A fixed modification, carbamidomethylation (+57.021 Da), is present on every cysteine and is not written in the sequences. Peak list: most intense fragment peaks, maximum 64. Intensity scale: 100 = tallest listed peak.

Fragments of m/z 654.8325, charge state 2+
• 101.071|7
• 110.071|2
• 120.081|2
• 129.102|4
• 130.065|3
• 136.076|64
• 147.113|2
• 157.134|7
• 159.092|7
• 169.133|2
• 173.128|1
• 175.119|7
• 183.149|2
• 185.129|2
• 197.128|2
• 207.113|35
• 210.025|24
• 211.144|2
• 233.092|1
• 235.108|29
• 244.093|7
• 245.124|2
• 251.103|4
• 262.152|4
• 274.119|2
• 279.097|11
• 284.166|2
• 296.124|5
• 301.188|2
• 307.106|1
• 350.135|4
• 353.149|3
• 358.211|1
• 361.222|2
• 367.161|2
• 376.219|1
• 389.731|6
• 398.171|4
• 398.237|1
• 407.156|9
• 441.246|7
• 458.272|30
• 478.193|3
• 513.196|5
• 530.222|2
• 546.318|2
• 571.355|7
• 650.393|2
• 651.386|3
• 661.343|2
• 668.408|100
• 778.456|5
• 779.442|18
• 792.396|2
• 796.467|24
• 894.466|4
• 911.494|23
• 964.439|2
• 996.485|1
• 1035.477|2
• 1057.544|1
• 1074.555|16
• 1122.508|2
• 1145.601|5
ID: YAYDQPLPVSR [almost certain, 99%]
Molecular formula: C60H89N15O18
Mass error: -0.4 ppm
Matched intensity: 83%
Bond coverage: 10 of 10
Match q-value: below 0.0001
Measured neutral mass: 1307.650 Da
Stretches of unproven order: none
Fragment annotation: 101.071 Imm-Q, 136.076 Imm-Y, 169.133 internal PV-CO, 175.119 y1, 183.149 internal PL-CO, 197.128 internal PV, 207.113 a2, 211.144 internal PL, 235.108 b2, 244.093 internal DQ, 245.124 y2-NH3, 251.103 internal YD-CO, 262.152 y2, 279.097 internal YD, 350.135 internal AYD, 361.222 y3, 389.731 y7-H2O²⁺, 398.171 b3, 407.156 internal YDQ, 441.246 y4-NH3, 458.272 y4, 478.193 internal AYDQ, 513.196 b4, 571.355 y5, 650.393 y6-H2O, 651.386 y6-NH3, 668.408 y6, 778.456 y7-H2O, 779.442 y7-NH3, 796.467 y7, 894.466 y8-NH3, 911.494 y8, 1074.555 y9, 1145.601 y10

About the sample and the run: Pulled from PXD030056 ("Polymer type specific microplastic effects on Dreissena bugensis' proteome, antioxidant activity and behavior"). The sample comes from Dreissena rostriformis bugensis. Sample details: material: digestive gland. Digest: trypsin. Spectra were acquired on Q Exactive HF-X.